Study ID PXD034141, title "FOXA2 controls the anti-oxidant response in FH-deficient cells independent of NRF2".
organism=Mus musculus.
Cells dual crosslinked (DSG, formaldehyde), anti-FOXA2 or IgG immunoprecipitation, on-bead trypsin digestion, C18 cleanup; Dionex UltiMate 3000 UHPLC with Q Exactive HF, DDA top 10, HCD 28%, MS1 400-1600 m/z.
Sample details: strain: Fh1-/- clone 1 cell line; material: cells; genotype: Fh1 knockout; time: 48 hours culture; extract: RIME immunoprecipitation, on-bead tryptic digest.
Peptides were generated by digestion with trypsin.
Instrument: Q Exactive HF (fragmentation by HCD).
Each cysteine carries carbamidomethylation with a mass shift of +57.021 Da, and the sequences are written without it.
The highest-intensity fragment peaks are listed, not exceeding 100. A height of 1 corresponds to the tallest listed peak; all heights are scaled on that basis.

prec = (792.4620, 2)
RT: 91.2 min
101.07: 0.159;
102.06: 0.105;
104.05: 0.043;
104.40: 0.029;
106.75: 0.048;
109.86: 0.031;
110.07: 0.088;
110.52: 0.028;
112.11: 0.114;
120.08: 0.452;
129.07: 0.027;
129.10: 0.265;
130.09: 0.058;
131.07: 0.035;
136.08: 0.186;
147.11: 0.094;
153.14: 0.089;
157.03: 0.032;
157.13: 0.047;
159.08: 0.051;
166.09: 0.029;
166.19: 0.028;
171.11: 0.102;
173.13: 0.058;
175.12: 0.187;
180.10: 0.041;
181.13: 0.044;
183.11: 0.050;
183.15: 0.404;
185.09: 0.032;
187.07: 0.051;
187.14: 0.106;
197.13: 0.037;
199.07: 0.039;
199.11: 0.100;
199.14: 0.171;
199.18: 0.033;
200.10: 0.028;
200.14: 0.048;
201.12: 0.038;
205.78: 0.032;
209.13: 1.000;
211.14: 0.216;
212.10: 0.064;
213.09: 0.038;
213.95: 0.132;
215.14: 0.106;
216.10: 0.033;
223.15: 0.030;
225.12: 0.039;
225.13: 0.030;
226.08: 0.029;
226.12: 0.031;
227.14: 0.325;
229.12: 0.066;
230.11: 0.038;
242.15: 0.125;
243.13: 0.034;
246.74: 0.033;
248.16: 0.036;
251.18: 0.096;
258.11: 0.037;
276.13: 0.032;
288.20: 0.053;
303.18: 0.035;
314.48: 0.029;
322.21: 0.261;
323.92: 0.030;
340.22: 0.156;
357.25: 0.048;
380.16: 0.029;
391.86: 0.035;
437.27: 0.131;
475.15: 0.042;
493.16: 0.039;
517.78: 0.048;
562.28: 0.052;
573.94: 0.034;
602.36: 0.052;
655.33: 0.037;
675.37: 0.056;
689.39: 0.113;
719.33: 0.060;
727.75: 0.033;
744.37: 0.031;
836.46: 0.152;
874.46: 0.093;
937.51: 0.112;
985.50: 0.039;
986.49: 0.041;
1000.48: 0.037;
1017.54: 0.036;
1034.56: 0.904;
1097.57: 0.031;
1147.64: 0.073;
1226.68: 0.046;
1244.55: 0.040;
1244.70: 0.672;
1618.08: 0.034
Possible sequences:
#1 (+26.02)-ISLPLPTFSSLNLR | 90%
Theoretical neutral mass: 1582.9083 Da
Intensity explained: 61%
Backbone bonds with an ion: 10 of 13
Protein: Vimentin (Vim, P20152)
Location: 411-424
Assignments: 112.11 = a1; 120.08 = imm F; 171.11 = int. PT-CO; 173.13 = int. SL-CO; 175.12 = y1; 183.11 = int. SL-H2O; 183.15 = int. LP-CO; 199.11 = int. PT; 199.14 = a2; 201.12 = int. SL; 209.13 = b2-H2O; 211.14 = int. LP; 227.14 = b2; 288.20 = y2; 322.21 = b3-H2O; 340.22 = b3; 437.27 = b4; 517.78 = y9^2+; 602.36 = y5; 689.39 = y6; 836.46 = y7; 937.51 = y8; 1017.54 = y9-NH3; 1034.56 = y9; 1147.64 = y10; 1226.68 = y11-H2O; 1244.70 = y11